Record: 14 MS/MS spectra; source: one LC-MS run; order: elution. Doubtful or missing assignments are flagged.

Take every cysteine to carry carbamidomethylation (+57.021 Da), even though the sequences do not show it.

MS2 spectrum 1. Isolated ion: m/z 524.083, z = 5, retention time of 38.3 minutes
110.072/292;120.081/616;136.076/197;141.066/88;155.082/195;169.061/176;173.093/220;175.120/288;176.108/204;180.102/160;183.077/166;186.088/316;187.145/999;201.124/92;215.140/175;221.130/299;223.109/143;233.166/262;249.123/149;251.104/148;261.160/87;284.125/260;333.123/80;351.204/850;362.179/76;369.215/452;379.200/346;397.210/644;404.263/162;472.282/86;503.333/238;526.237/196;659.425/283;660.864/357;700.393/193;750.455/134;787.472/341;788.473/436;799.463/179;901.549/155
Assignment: EATIM[+15.9949]GQFSHPHILHLEGVVTKR
Certainty: fairly confident, 90%
Cleavages seen: 6 of 22
Source protein: Ephrin type-A receptor 1 (EPHA1, P21709)
Location: 673-695
Peak labels: {"imm(H)": 110.072, "imm(F)": 120.081, "a2": 173.093, "y1": 175.120, "b2-H2O": 183.077, "b3-H2O": 284.125, "internal M[+15.9949]GQ": 333.123, "internal TIM[+15.9949]": 362.179, "b4-H2O": 397.210, "y3": 404.263, "y4": 503.333, "y6": 659.425, "y7": 788.473, "y8": 901.549}

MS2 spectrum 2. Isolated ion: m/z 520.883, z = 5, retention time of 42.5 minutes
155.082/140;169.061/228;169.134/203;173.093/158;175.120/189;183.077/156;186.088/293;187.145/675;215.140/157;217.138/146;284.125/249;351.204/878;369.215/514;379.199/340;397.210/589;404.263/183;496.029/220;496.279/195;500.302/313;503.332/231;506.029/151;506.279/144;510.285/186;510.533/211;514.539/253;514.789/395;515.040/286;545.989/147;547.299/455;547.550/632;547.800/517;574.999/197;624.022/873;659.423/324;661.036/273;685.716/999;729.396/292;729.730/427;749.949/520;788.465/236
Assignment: EATIMGQFSHPHILHLEGVVTKR
Certainty: confident, 99%
Cleavages seen: 11 of 22
Source protein: Ephrin type-A receptor 1 (EPHA1, P21709)
Location: 673-695
Peak labels: {"a2": 173.093, "y1": 175.120, "b2-H2O": 183.077, "internal GQ": 186.088, "internal TI-CO": 187.145, "internal TI": 215.140, "b3-H2O": 284.125, "b4-H2O": 397.210, "y3": 404.263, "y13(3+)": 500.302, "y4": 503.332, "y14(3+)": 545.989, "y15(3+)": 574.999, "y16(3+)": 624.022, "y6": 659.423, "y18(3+)": 685.716, "y19(3+)": 729.396, "y19(3+) 13C": 729.730, "y13(2+)": 749.949, "y7": 788.465}

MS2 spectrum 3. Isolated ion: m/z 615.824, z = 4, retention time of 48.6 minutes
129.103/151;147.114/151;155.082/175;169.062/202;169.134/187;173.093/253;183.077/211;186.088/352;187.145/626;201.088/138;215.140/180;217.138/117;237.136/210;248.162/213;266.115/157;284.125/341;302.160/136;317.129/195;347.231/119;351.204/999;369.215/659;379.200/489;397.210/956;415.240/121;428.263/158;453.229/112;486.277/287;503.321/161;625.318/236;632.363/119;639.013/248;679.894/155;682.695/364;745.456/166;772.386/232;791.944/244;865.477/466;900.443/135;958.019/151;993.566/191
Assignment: EATIMGQFSHPHILH[+15.9949]LEGVVTK
Certainty: doubtful, 35%
Alternative assignments: EATIMGQFSHPH[+15.9949]ILHLEGVVTK (doubtful, 35%); EATIMGQFSHP[+15.9949]HILHLEGVVTK (doubtful, 10%); EATIM[+15.9949]GQFSHPHILHLEGVVTK (doubtful, 10%)
The peaks do not settle the modification site.
Source protein: Ephrin type-A receptor 1 (EPHA1, P21709)
Location: 673-694
Peak labels, taking the likeliest candidate: {"y1-H2O": 129.103, "y1": 147.114, "a2": 173.093, "b2-H2O": 183.077, "internal GQ": 186.088, "b2": 201.088, "y4-NH3(2+)": 215.140, "y2": 248.162, "b3-H2O": 284.125, "internal MGQ": 317.129, "y3": 347.231, "b4-H2O": 397.210, "y5": 503.321, "y6": 632.363, "y17(3+)": 639.013, "y12(2+)": 679.894, "y18(3+)": 682.695, "y7": 745.456, "y14(2+)": 791.944, "y15(2+)": 865.477, "y17(2+)": 958.019}

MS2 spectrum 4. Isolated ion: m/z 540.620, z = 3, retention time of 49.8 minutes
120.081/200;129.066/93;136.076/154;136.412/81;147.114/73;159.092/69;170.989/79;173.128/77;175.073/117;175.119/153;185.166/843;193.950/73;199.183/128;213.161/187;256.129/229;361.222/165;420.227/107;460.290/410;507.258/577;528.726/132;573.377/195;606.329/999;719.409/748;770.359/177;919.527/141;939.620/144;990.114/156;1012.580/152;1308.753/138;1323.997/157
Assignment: LVN[+0.9840]GMGQSLIVSWSK
Certainty: fairly confident, 90%
Alternative assignments: LVNGMGQ[+0.9840]SLIVSWSK (doubtful, 5%)
The peaks do not settle the modification site.
Cleavages seen: 7 of 14
Source protein: Exportin-T (XPOT, O43592)
Location: 294-308
Peak labels, taking the likeliest candidate: {"y1": 147.114, "imm(W)": 159.092, "a2": 185.166, "b2": 213.161, "y3": 420.227, "y4": 507.258, "y5": 606.329, "y6": 719.409, "b8-H2O": 770.359, "y8": 919.527}

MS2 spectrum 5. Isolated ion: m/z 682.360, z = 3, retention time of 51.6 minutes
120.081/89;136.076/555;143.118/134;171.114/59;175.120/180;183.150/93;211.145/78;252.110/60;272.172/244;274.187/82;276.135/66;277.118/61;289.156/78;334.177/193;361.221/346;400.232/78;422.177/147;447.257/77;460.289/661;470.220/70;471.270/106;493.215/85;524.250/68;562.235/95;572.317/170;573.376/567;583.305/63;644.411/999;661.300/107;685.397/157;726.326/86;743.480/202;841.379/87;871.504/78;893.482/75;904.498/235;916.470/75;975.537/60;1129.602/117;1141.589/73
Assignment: GLYLAFHNPGACVALVSVR as its M+1 isotope
Certainty: tentative, 55%
Alternative assignments: GLYLAFHN[+0.9840]PGACVALVSVR (doubtful, 35%)
Deamidation and a 13C precursor both add about 1 Da.
Source protein: Ephrin type-A receptor 1 (EPHA1, P21709)
Location: 180-198
Peak labels, taking the likeliest candidate: {"imm(F)": 120.081, "imm(Y)": 136.076, "a2": 143.118, "b2": 171.114, "y1": 175.120, "internal HN": 252.110, "y2": 274.187, "b3": 334.177, "y3": 361.221, "b4": 447.257, "y4": 460.289, "internal AFHN": 470.220, "y5": 573.376, "y6": 644.411, "y7": 743.480, "b8": 916.470, "b11": 1141.589}

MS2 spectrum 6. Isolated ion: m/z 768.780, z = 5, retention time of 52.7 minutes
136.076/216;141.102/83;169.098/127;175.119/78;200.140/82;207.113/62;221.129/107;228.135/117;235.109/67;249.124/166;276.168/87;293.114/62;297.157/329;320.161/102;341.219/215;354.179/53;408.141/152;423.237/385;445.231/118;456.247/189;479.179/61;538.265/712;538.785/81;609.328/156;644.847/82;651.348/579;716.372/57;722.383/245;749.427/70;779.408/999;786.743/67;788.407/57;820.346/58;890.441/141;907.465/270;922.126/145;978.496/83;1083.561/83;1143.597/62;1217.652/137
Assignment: ATDVDREDKLWLKPYVDLQAYEDPAQGALDFTR as its M+1 isotope
Certainty: leaning, 75%
Alternative assignments: ATDVDREDKLWLKPYVDLQ[+0.9840]AYEDPAQGALDFTR (doubtful, 15%)
Deamidation and a 13C precursor both add about 1 Da.
Source protein: Ephrin type-A receptor 1 (EPHA1, P21709)
Location: 585-617
Peak labels, taking the likeliest candidate: {"imm(Y)": 136.076, "internal PA-CO": 141.102, "internal PA": 169.098, "y1": 175.119, "internal AY-CO": 207.113, "internal FT-CO": 221.129, "internal AY": 235.109, "internal FT": 249.124, "y2": 276.168, "internal YE": 293.114, "internal PAQ": 297.157, "internal PAQG": 354.179, "internal YED": 408.141, "y3": 423.237, "y8-H2O(2+)": 445.231, "internal VDLQ": 456.247, "internal AYED": 479.179, "y4": 538.265, "y5": 651.348, "y6": 722.383, "y7": 779.408, "y8-NH3": 890.441, "y8": 907.465, "b23(3+)": 922.126, "y9": 978.496, "b19(2+)": 1143.597}

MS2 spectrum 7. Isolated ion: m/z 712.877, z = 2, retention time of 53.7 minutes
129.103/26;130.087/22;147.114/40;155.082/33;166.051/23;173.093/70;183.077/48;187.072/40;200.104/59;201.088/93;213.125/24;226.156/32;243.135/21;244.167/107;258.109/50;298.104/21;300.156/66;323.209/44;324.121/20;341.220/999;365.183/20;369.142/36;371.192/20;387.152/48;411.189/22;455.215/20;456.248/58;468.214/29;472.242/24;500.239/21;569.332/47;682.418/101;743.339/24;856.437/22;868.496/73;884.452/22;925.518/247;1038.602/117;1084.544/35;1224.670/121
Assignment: AQ[+0.9840]GELGWLLDPPK
Certainty: confident, 99%
Cleavages seen: 11 of 12
Source protein: Ephrin type-A receptor 1 (EPHA1, P21709)
Location: 36-48
Peak labels: {"y1-H2O": 129.103, "y1-NH3": 130.087, "y1": 147.114, "a2": 173.093, "b2-H2O": 183.077, "internal Q[+0.9840]G": 187.072, "b2": 201.088, "y2-H2O": 226.156, "internal EL": 243.135, "y2": 244.167, "b3": 258.109, "internal GEL": 300.156, "y3-H2O": 323.209, "y3": 341.220, "b4-H2O": 369.142, "b4": 387.152, "y4": 456.248, "a5": 472.242, "b5": 500.239, "y5": 569.332, "y6": 682.418, "b7": 743.339, "y7": 868.496, "y8": 925.518, "y9": 1038.602, "b10": 1084.544, "y11": 1224.670}

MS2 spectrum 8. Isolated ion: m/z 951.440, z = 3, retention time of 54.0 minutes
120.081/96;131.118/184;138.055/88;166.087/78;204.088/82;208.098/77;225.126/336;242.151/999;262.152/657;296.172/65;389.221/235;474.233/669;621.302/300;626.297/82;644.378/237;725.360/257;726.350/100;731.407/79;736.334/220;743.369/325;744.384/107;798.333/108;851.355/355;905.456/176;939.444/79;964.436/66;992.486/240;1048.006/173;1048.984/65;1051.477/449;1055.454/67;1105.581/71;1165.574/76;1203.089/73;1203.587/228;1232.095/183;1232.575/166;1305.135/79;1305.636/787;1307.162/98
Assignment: ANGVASSGVPQEAENEFLSLDDFPDSR as its M+1 isotope
Certainty: leaning, 65%
Alternative assignments: ANGVASSGVPQEAEN[+0.9840]EFLSLDDFPDSR (doubtful, 15%); ANGVASSGVPQ[+0.9840]EAENEFLSLDDFPDSR (doubtful, 5%)
Source protein: Condensin-2 complex subunit H2 (NCAPH2, Q6IBW4)
Location: 102-128
Peak labels, taking the likeliest candidate: {"imm(F)": 120.081, "y2": 262.152, "y4": 474.233, "y5": 621.302, "b8-H2O": 626.297, "b9-H2O": 725.360, "b9-NH3": 726.350, "y6": 736.334, "b9": 743.369, "y7": 851.355, "y8": 964.436, "y9": 1051.477}

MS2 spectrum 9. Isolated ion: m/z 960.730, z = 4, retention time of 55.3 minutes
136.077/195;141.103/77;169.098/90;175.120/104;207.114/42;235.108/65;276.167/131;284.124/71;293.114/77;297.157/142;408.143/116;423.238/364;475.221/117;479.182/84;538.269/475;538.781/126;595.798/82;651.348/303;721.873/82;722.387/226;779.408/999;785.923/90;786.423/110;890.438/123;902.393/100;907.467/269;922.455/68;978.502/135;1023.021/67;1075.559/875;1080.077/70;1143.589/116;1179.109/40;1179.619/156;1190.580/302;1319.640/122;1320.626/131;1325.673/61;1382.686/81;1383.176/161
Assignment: ATDVDREDKLWLKPYVDLQ[+0.9840]AYEDPAQGALDFTR
Certainty: tentative, 50%
Alternative assignments: ATDVDREDKLWLKPYVDLQAYEDPAQGALDFTR as its M+1 isotope (tentative, 45%)
Deamidation and a 13C precursor both add about 1 Da.
Source protein: Ephrin type-A receptor 1 (EPHA1, P21709)
Location: 585-617
Peak labels, taking the likeliest candidate: {"imm(Y)": 136.077, "internal PA-CO": 141.103, "internal PA": 169.098, "y1": 175.120, "internal AY-CO": 207.114, "internal AY": 235.108, "y2": 276.167, "internal DPA": 284.124, "internal YE": 293.114, "internal PAQ": 297.157, "internal YED": 408.143, "y3": 423.238, "internal PYVD": 475.221, "internal AYED": 479.182, "y4": 538.269, "y11(2+)": 595.798, "y5": 651.348, "b12(2+)": 721.873, "y6": 722.387, "y7": 779.408, "b13(2+)": 785.923, "b13(2+) 13C": 786.423, "y8-NH3": 890.438, "b8": 902.393, "y8": 907.467, "b23(3+)": 922.455, "y9": 978.502, "b17(2+)": 1023.021, "y10": 1075.559, "b10": 1143.589, "b20(2+)": 1179.619, "y11": 1190.580, "y12": 1319.640, "b22(2+)": 1325.673, "b23(2+)": 1383.176}

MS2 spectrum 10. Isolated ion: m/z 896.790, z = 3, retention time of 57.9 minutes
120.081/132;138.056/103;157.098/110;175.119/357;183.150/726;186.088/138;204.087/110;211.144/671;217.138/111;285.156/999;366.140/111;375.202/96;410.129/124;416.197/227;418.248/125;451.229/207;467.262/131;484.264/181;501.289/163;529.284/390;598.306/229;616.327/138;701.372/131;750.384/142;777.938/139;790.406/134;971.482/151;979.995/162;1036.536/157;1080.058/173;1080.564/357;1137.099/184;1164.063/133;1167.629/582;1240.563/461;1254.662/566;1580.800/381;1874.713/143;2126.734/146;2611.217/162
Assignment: VGQMLSIQDNSFISPQLQHIFER as its M+1 isotope
Certainty: fairly confident, 90%
Cleavages seen: 11 of 22
Source protein: Atypical kinase COQ8B, mitochondrial (COQ8B, Q96D53)
Location: 156-178
Peak labels: {"imm(F)": 120.081, "b2": 157.098, "y1": 175.119, "internal GQ": 186.088, "b3": 285.156, "b4": 416.197, "y3": 451.229, "internal PQLQ": 467.262, "a5": 501.289, "b5": 529.284, "b6-H2O": 598.306, "y5": 701.372, "y16-NH3(2+)": 971.482, "y16(2+)": 979.995, "y17(2+)": 1036.536, "y18(2+)": 1080.058, "y18(2+) 13C": 1080.564, "y9": 1167.629, "y10": 1254.662}

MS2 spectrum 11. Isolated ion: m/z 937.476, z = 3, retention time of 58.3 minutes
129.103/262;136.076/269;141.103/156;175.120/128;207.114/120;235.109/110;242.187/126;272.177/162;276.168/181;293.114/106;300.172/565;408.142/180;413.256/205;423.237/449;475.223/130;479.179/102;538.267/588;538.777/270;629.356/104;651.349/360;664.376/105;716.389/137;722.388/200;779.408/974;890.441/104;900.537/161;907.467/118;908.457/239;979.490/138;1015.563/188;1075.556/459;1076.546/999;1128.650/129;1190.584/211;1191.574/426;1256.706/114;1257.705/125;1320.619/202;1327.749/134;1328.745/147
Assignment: LWLKPYVDLQAYEDPAQ[+0.9840]GALDFTR
Certainty: confident, 99%
Cleavages seen: 19 of 23
Source protein: Ephrin type-A receptor 1 (EPHA1, P21709)
Location: 594-617
Peak labels: {"imm(Y)": 136.076, "y1": 175.120, "internal AY-CO": 207.114, "internal AY": 235.109, "internal LK": 242.187, "a2": 272.177, "y2": 276.168, "internal YE": 293.114, "b2": 300.172, "internal YED": 408.142, "b3": 413.256, "y3": 423.237, "internal PYVD": 475.223, "internal AYED": 479.179, "y4": 538.267, "y10(2+)": 538.777, "y5": 651.349, "b11(2+)": 664.376, "y6": 722.388, "y7": 779.408, "y8-H2O": 890.441, "b7": 900.537, "b15-H2O(2+)": 907.467, "y8": 908.457, "y9": 979.490, "b8": 1015.563, "y10": 1076.546, "b9": 1128.650, "y21-H2O(2+)": 1190.584, "y11": 1191.574, "b10": 1256.706, "b10 13C": 1257.705, "y12": 1320.619, "b11": 1327.749, "b11 13C": 1328.745}

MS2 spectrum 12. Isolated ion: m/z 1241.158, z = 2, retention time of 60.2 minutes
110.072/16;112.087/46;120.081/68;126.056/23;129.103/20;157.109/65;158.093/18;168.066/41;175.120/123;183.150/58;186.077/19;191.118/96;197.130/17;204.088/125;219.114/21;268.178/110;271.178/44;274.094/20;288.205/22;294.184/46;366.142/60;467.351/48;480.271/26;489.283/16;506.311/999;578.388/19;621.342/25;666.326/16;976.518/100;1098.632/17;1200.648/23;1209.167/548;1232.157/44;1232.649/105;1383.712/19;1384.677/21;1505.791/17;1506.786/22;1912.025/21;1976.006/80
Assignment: RKPIM[+15.9949]IITEFMENGALDAFLR
Certainty: leaning, 80%
Alternative assignments: RKPIMIITEFM[+15.9949]ENGALDAFLR (doubtful, 5%)
The peaks do not settle the modification site.
Source protein: Ephrin type-A receptor 1 (EPHA1, P21709)
Location: 695-715
Peak labels, taking the likeliest candidate: {"imm(R-NH3)": 112.087, "imm(F)": 120.081, "y1-H2O": 157.109, "y1-NH3": 158.093, "y1": 175.120, "internal AF-CO": 191.118, "internal AF": 219.114, "b2-NH3": 268.178, "y2-NH3": 271.178, "y2": 288.205, "y4-NH3": 489.283, "y4": 506.311, "y5": 621.342, "y9": 976.518, "b9": 1098.632, "precursor-CH4SO(2+)": 1209.167, "precursor-H2O(2+)": 1232.157, "precursor-NH3(2+)": 1232.649, "b12": 1505.791, "b12 13C": 1506.786, "b17": 1976.006}

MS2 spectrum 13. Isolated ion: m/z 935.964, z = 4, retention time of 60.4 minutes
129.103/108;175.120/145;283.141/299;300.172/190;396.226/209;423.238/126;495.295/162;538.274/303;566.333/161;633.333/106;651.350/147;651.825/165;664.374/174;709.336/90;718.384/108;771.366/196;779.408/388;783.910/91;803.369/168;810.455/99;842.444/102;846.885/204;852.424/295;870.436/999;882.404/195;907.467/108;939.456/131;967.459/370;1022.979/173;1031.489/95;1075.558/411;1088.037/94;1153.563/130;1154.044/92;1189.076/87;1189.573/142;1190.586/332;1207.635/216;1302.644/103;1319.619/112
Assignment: EREDQLVPGQLVAMLQGIASGMN[+0.9840]YLSNHNYVHR
Certainty: fairly confident, 90%
Cleavages seen: 15 of 32
Source protein: Ephrin type-A receptor 1 (EPHA1, P21709)
Location: 716-748
Peak labels: {"y1": 175.120, "internal PGQ": 283.141, "internal PGQL": 396.226, "internal PGQLV": 495.295, "internal PGQLVA": 566.333, "b11(2+)": 633.333, "y10(2+)": 651.825, "y11(2+)": 709.336, "b13(2+)": 718.384, "b6": 771.366, "b14(2+)": 783.910, "y13(2+)": 803.369, "a7": 842.444, "y14(2+)": 846.885, "b7-H2O": 852.424, "b7": 870.436, "y15(2+)": 882.404, "y7": 939.456, "y17(2+)": 967.459, "y18-NH3(2+)": 1022.979, "y18(2+)": 1031.489, "y19(2+)": 1088.037, "y20(2+)": 1153.563, "y21(2+)": 1189.076, "b32(3+)": 1189.573, "y10": 1302.644}

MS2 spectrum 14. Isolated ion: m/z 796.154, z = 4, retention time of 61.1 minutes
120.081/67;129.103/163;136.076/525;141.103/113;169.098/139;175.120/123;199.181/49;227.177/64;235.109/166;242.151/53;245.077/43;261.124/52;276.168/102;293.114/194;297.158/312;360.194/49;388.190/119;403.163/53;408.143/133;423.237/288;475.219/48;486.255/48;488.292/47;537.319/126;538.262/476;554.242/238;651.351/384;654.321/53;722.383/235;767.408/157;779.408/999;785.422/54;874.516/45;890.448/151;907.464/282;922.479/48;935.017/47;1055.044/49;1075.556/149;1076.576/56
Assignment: EDKLWLKPYVDLQAYEDPAQGALDFTR
Certainty: fairly confident, 90%
Cleavages seen: 12 of 26
Source protein: Ephrin type-A receptor 1 (EPHA1, P21709)
Location: 591-617
Peak labels: {"imm(F)": 120.081, "imm(Y)": 136.076, "internal PA-CO": 141.103, "internal PA": 169.098, "y1": 175.120, "internal AY": 235.109, "internal LQ": 242.151, "b2": 245.077, "y4-NH3(2+)": 261.124, "y2": 276.168, "internal YE": 293.114, "internal PAQ": 297.158, "internal PYV": 360.194, "internal YED": 408.143, "y3": 423.237, "internal PYVD": 475.219, "b4": 486.255, "internal KPYV": 488.292, "y4": 538.262, "y5": 651.351, "b5-H2O": 654.321, "y6": 722.383, "b6-H2O": 767.408, "y7": 779.408, "b6": 785.422, "y8-NH3": 890.448, "y8": 907.464, "y10": 1075.556}

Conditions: The sample originates from Homo sapiens. Proteins were subjected to digestion with trypsin. Fragmentation | HCD.